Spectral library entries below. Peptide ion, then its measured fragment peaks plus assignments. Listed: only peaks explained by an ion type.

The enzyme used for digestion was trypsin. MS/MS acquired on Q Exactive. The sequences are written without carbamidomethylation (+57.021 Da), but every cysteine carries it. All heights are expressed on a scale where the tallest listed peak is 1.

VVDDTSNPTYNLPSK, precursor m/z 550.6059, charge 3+
- 171.150 (0.884) (a2)
- 199.145 (0.242) (b2)
- 234.146 (0.118) (y2)
- 313.187 (0.114) (y3-H2O)
- 331.199 (1.000) (y3)
- 444.283 (0.241) (y4)
- 558.325 (0.122) (y5)
- 721.384 (0.385) (y6)
- 901.475 (0.123) (y8-H2O)
- 919.486 (0.423) (y8)
Certainty: 99%

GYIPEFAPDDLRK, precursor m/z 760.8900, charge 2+
- 193.098 (0.232) (a2)
- 199.108 (0.232) (int. PE-CO)
- 221.093 (0.312) (b2)
- 227.104 (0.629) (int. PE)
- 374.172 (0.184) (int. PEF)
- 416.299 (0.672) (y3)
- 594.306 (0.661) (y10(2+))
- 743.407 (0.649) (y6)
- 814.437 (0.273) (y7)
- 961.510 (0.277) (y8)
- 1187.591 (1.000) (y10)
Certainty: 99%

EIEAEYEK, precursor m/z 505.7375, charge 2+
- 201.087 (0.336) (int. EA)
- 215.140 (1.000) (a2)
- 225.124 (0.179) (b2-H2O)
- 243.136 (0.072) (b2)
- 258.146 (0.403) (y2-H2O)
- 276.157 (0.446) (y2)
- 293.114 (0.150) (int. EY)
- 312.122 (0.087) (int. EAE-H2O)
- 330.131 (0.172) (int. EAE)
- 354.165 (0.151) (b3-H2O)
- 439.222 (0.600) (y3)
- 550.254 (0.177) (y4-H2O)
- 568.262 (0.285) (y4)
- 639.299 (0.764) (y5)
- 750.335 (0.290) (y6-H2O)
- 768.344 (0.741) (y6)
Certainty: 99%

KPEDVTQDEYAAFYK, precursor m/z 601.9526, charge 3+
- 129.102 (0.515) (y1-H2O)
- 130.086 (0.110) (y1-NH3)
- 136.076 (1.000) (Imm-Y)
- 147.113 (0.120) (y1)
- 227.065 (0.106) (int. ED-H2O)
- 244.092 (0.123) (int. QD)
- 245.077 (0.126) (int. ED)
- 310.176 (0.591) (y2)
- 342.129 (0.137) (int. PED)
- 457.244 (0.450) (y3)
- 528.281 (0.448) (y4)
- 569.291 (0.976) (b5)
- 599.321 (0.987) (y5)
- 652.332 (0.217) (b6-H2O)
- 670.339 (0.599) (b6)
- 762.380 (0.898) (y6)
- 891.421 (0.190) (y7)
- 1006.451 (0.187) (y8)
Certainty: 99%

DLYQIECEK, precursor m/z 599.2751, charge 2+
- 84.045 (0.083) (Imm-E-H2O)
- 84.081 (0.147) (Imm-K-NH3)
- 86.097 (0.508) (Imm-L/I)
- 101.071 (0.080) (Imm-Q)
- 102.055 (0.092) (Imm-E)
- 129.102 (0.183) (y1-H2O)
- 136.076 (1.000) (Imm-Y)
- 147.113 (0.257) (y1)
- 201.123 (0.905) (a2)
- 229.118 (0.322) (b2)
- 436.184 (0.087) (y3)
- 565.226 (0.167) (y4)
- 678.313 (0.287) (y5)
- 806.374 (0.071) (y6)
- 969.436 (0.206) (y7)
Certainty: 99%